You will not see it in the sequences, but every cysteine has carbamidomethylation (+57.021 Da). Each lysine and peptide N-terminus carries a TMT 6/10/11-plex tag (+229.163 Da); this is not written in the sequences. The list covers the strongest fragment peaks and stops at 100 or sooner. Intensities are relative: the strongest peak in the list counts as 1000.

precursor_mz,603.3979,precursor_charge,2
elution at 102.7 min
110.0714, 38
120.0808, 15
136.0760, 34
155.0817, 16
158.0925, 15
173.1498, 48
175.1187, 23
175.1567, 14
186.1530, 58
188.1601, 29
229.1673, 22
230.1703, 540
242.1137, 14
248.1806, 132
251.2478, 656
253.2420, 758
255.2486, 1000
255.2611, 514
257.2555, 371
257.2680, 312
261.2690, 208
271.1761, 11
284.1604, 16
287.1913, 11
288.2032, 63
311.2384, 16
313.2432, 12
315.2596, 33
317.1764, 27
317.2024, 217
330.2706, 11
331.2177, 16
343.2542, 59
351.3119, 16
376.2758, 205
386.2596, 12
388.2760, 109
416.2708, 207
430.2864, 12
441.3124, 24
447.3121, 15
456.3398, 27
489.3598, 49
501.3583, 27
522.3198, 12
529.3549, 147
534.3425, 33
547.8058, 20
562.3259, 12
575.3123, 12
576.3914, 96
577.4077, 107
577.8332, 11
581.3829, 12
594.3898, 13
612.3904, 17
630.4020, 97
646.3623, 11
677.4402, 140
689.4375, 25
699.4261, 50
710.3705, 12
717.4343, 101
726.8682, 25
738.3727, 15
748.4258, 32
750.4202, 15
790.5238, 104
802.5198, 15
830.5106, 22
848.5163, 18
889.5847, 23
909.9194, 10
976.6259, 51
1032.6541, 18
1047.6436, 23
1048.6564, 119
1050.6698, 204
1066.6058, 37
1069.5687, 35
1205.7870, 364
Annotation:
* 230.1703 = whole tag
* 1205.7870 = parent
* 317.2024 = b1
* 416.2708 = b2
* 376.2758 = y1
* 529.3549 = b3
* 677.4402 = y4
* 388.2760 = a2
* 790.5238 = y5
* 717.4343 = b5
* 630.4020 = b4
* 576.3914 = y3
* 699.4261 = b5-H2O
* 489.3598 = y2
* 501.3583 = a3
* 689.4375 = a5
* 889.5847 = y6
* 830.5106 = b6
* 612.3904 = b4-H2O
* 802.5198 = a6
* 594.3898 = parent-H2O++
Putative peptide: SVLTSLK
Assignment confidence: very high
Runners-up: none
Modifications: only the fixed ones; Matched intensity: 32%; Bond coverage: 6 of 6; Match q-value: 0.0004; Order not shown by the fragments: none

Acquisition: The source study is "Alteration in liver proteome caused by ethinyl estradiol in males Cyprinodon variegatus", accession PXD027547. Sampled organism(s): Cyprinodon variegatus. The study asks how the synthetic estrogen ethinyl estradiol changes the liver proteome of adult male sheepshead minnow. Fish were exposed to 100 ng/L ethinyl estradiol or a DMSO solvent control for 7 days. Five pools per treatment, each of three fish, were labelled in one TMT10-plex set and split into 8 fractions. Conditions of this sample: run type: fraction series; material: liver; sex: male; TMT mix: 5 ethinyl estradiol 100 ng/L pools and 5 solvent control (DMSO) pools; time: 7 days exposure. The enzyme used for digestion was trypsin. Measured on LTQ Orbitrap Elite.